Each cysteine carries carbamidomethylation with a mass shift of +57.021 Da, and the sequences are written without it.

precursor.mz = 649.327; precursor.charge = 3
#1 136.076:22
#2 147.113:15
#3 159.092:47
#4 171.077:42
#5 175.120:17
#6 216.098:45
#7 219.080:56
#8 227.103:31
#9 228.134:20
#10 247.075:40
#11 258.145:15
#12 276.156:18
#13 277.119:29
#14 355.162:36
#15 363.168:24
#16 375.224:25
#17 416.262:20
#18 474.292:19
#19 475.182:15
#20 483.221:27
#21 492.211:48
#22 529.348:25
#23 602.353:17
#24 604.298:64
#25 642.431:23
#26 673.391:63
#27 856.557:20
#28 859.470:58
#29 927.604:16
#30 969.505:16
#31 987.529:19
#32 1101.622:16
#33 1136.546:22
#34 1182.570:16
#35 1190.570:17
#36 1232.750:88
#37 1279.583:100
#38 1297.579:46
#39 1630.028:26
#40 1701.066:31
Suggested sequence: TNFEIPEQQWAQVVEK
Reliability: 99%
Modifications: none; Formula: C88H132N22O28; Calculated monoisotopic mass: 1944.9581 Da; Share of listed intensity explained: 38%; Bond coverage: 11 of 15; Protein's organism: Sordaria macrospora; Measured neutral mass: 1944.959 Da; Order not fixed by the main ion series: T1-N2, I5-Q8
Matched peaks:
#1 136.076:22 [?]
#2 147.113:15 [y1]
#3 159.092:47 [Imm-W]
#4 171.077:42 [?]
#5 175.120:17 [?]
#6 216.098:45 [b2]
#7 219.080:56 [?]
#8 227.103:31 [?]
#9 228.134:20 [?]
#10 247.075:40 [?]
#11 258.145:15 [y2-H2O]
#12 276.156:18 [y2]
#13 277.119:29 [?]
#14 355.162:36 [internal-PEQ]
#15 363.168:24 [b3]
#16 375.224:25 [y3]
#17 416.262:20 [?]
#18 474.292:19 [y4]
#19 475.182:15 [b4-NH3]
#20 483.221:27 [internal-PEQQ]
#21 492.211:48 [b4]
#22 529.348:25 [?]
#23 602.353:17 [y5]
#24 604.298:64 [?]
#25 642.431:23 [?]
#26 673.391:63 [y6]
#27 856.557:20 [?]
#28 859.470:58 [y7]
#29 927.604:16 [?]
#30 969.505:16 [?]
#31 987.529:19 [y8]
#32 1101.622:16 [?]
#33 1136.546:22 [?]
#34 1182.570:16 [?]
#35 1190.570:17 [?]
#36 1232.750:88 [?]
#37 1279.583:100 [?]
#38 1297.579:46 [?]
#39 1630.028:26 [?]
#40 1701.066:31 [?]

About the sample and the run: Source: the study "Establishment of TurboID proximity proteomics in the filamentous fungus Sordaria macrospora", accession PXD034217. Species sampled: Sordaria macrospora. Sample details: material: mycelium; medium: Sordaria Westergaard's medium with 50 nM biotin and 40 mg/L arginine; time: 4 days growth; treatment: biotin boost 10 µM, 30 min; extract: biotin affinity purification (Strep-Tactin). Digestion: trypsin. Run on Q Exactive HF. The peak lists were processed by MaxQuant, which moves fragments of known charge to their 1+ m/z.